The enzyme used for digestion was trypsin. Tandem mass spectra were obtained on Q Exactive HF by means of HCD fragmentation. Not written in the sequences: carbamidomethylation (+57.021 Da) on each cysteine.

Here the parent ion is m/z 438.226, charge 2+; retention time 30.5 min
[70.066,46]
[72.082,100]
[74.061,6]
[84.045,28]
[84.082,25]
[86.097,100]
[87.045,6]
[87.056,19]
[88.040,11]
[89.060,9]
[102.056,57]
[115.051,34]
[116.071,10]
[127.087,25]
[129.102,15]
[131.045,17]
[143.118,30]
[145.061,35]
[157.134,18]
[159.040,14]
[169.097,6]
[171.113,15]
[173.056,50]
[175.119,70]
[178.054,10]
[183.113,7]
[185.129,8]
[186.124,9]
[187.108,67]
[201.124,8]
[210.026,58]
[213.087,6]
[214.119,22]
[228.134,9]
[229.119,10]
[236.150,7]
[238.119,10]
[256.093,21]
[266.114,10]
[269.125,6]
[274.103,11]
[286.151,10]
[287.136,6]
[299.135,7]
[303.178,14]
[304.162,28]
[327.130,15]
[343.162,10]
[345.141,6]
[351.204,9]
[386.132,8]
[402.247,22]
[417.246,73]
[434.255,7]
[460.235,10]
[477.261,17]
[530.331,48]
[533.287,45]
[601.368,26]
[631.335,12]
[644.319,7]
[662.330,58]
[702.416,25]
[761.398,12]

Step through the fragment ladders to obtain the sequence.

The precursor ion (m/z 438.226, charge 2+) has a neutral mass of 874.437 Da.

y ladder, read from the C-terminal end, beginning with water plus a proton (19.018):
y1 175.119: +156.101 = R
y2 303.178: +128.059 = Q
y3 402.247: +99.069 = V
y4 533.287: +131.040 = M
y5 662.330: +129.043 = E
y6 761.398: +99.068 = V
Beyond the last y ion, up to the whole peptide (MH+): 114.05 = possibly N, or G + G

b ions: N-terminus first, starting mass one proton (1.007):
b(n) 115.051: +114.044 = possibly N, or G + G
b(n) 214.119: +99.068 = V
b(n) 343.162: +129.043 = E

Reading, N- to C-terminus: [gap 114.044]VEMVQR (unresolved stretches are given as masses).

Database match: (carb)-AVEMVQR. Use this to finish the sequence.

(carb)-A weighs 114.043, for the gap of 114.044.
Peptide mass: 874.433 Da (calculated).

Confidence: 85%
What each peak is:
72.082 imm. V
84.045 imm. E-H2O
87.056 a1
102.056 imm. E
115.051 b1
175.119 y1
186.124 a2
214.119 b2
286.151 y2-NH3
303.178 y2
343.162 b3
402.247 y3
533.287 y4
644.319 y5-H2O
662.330 y5
761.398 y6